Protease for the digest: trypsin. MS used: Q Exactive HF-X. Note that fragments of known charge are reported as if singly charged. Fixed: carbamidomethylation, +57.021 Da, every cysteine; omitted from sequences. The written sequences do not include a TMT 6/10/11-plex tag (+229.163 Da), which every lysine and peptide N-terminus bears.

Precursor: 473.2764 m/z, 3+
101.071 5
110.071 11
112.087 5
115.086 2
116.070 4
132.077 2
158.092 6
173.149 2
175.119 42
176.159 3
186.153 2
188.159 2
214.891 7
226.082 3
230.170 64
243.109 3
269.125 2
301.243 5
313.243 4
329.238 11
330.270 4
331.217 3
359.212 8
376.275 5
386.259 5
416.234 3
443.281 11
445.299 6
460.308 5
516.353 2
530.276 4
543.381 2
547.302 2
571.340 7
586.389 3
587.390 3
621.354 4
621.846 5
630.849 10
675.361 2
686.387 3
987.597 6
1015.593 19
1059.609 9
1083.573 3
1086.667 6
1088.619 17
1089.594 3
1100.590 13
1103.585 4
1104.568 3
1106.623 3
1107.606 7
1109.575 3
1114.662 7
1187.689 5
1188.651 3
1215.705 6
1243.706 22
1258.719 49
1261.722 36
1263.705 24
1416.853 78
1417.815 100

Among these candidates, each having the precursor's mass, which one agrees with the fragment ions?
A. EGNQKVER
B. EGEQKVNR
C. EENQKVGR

Candidate A, EGNQKVER.

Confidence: 0.99
Marked peaks: imm Q 101.071, imm R-NH3 112.087, y1-NH3 158.092, y1 175.119, tag ion 230.170, a1 331.217, b1 359.212, b2 416.234, b3 530.276, a5 987.597, b5 1015.593, y7 1059.609, a6 1086.667, b6 1114.662, a7 1215.705, b7 1243.706, precursor 1417.815